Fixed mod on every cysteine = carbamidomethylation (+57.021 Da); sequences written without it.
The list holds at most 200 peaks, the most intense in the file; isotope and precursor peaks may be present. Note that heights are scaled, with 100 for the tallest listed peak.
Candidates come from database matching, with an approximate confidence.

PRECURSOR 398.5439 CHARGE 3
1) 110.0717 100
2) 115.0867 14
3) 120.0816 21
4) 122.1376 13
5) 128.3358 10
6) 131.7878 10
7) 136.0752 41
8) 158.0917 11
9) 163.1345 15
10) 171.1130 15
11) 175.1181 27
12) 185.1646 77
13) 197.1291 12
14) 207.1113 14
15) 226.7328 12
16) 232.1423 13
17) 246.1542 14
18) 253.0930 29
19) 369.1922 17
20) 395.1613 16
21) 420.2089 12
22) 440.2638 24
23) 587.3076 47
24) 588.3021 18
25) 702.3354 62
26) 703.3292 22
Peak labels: 110.0717 is immonium H, 120.0816 is immonium F, 158.0917 is y1-NH3+, 171.1130 is internal-VA, 175.1181 is y1+, 185.1646 is a2+, 232.1423 is y2+, 253.0930 is internal-HD, 369.1922 is y3+, 420.2089 is y7++, 587.3076 is y5+, 702.3354 is y6+
Top hit: LVAAHDAFHGR - 99%
Chemical formula: C53H80N18O14 | Mass error: -0.2 ppm | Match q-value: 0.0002 | From protein: Acetylornithine aminotransferase (argD, P9WPZ7) | Residues: 132-142 | Species: Mycobacterium tuberculosis | Measured neutral mass: 1192.610 Da

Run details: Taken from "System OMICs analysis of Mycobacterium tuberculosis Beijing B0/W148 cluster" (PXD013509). Source species: Mycobacterium tuberculosis. Conditions of this sample: material: cells; medium: Middlebrook 7H9 with OADC; extract: whole-cell lysate, in-gel trypsin digest. Protease used: trypsin. MS instrument: Q Exactive.